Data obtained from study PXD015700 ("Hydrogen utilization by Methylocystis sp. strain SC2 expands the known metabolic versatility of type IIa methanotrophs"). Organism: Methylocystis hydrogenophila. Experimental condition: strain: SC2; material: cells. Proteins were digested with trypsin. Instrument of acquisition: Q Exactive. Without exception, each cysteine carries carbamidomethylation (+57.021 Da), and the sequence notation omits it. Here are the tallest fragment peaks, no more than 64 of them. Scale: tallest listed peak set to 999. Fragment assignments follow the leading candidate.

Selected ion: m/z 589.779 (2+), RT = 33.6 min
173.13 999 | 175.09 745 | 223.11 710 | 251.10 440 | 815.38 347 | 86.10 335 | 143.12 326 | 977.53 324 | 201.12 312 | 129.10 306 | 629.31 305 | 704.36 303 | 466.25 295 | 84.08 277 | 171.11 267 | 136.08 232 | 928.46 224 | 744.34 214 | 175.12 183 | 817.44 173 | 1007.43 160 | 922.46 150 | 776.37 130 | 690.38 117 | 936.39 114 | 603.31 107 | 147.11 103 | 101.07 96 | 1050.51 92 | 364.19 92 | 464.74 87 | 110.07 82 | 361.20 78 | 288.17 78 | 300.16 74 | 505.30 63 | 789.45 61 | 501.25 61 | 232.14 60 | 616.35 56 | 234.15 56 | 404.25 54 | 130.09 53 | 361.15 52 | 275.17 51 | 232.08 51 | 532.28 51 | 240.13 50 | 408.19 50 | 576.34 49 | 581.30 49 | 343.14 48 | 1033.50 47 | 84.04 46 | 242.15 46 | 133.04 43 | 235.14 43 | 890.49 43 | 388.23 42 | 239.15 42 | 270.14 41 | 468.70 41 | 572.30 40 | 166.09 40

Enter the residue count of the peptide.
It has 10 residues.

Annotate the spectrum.
mz,ion
175.12,y1+ +R
232.14,y2+ +G
466.25,y4+ +PH
629.31,y5+ +Y
744.34,y6+ +D
815.38,y7+ +A
408.19,y7++
928.46,y8+ +L
464.74,y8++
251.10,b2+ +SY
364.19,b3+ +L
223.11,a2+
300.16,int. LAD
86.10,immonium L/I
110.07,immonium H
136.08,immonium Y

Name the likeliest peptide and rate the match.
SYLADYPHGR
Match probability: 0.90